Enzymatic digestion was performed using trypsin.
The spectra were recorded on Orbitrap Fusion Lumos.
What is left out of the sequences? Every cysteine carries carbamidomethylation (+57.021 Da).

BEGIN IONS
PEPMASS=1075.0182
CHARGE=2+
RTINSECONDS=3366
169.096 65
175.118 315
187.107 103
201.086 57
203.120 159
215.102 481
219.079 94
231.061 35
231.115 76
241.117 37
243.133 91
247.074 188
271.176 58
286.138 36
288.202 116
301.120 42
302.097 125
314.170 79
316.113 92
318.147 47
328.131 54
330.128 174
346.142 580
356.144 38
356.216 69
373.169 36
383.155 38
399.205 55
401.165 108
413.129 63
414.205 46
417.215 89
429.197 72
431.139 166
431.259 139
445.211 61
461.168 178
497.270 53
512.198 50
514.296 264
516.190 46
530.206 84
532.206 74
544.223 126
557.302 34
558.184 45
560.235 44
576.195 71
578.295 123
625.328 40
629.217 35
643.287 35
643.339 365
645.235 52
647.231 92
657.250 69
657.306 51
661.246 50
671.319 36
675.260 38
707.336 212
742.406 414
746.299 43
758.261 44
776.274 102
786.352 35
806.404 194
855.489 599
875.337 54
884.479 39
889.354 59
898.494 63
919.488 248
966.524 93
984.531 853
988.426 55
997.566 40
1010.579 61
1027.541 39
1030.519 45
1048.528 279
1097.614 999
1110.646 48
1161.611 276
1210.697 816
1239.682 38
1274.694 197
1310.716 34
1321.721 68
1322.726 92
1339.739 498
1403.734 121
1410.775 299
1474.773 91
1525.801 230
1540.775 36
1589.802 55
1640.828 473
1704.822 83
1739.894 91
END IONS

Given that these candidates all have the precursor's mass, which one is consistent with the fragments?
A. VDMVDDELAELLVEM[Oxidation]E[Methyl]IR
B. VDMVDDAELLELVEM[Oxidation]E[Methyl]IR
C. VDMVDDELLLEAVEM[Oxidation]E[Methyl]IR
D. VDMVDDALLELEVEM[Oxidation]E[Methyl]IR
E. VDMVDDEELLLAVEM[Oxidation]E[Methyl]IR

VDMVDDAELLELVEM[Oxidation]E[Methyl]IR, option B.

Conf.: 0.90
Explained peaks:
m/z 175.12: y1
m/z 187.11: a2
m/z 215.10: b2
m/z 271.18: y2-NH3
m/z 288.20: y2
m/z 302.10: DDA internal
m/z 314.17: AEL internal
m/z 316.11: DAE internal
m/z 318.15: a3
m/z 328.13: b3-H2O
m/z 330.13: VDD internal
m/z 346.14: b3
m/z 356.22: ELL internal
m/z 401.17: VDDA internal
m/z 417.22: a4
m/z 429.20: DAEL internal
m/z 431.14: DDAE internal
m/z 431.26: y3
m/z 445.21: b4
m/z 461.17: DMVD internal
m/z 514.30: y4-CH4SO
m/z 560.24: b5
m/z 578.30: y4
m/z 643.34: y5-CH4SO
m/z 657.25: b6-H2O
m/z 675.26: b6
m/z 707.34: y5
m/z 742.41: y6-CH4SO
m/z 746.30: b7
m/z 806.40: y6
m/z 855.49: y7-CH4SO
m/z 875.34: b8
m/z 919.49: y7
m/z 984.53: y8-CH4SO
m/z 988.43: b9
m/z 1030.52: y8-H2O
m/z 1048.53: y8
m/z 1097.61: y9-CH4SO
m/z 1161.61: y9
m/z 1210.70: y10-CH4SO
m/z 1274.69: y10
m/z 1339.74: y11-CH4SO
m/z 1403.73: y11
m/z 1410.78: y12-CH4SO
m/z 1474.77: y12
m/z 1525.80: y13-CH4SO
m/z 1589.80: y13
m/z 1640.83: y14-CH4SO
m/z 1704.82: y14
m/z 1739.89: y15-CH4SO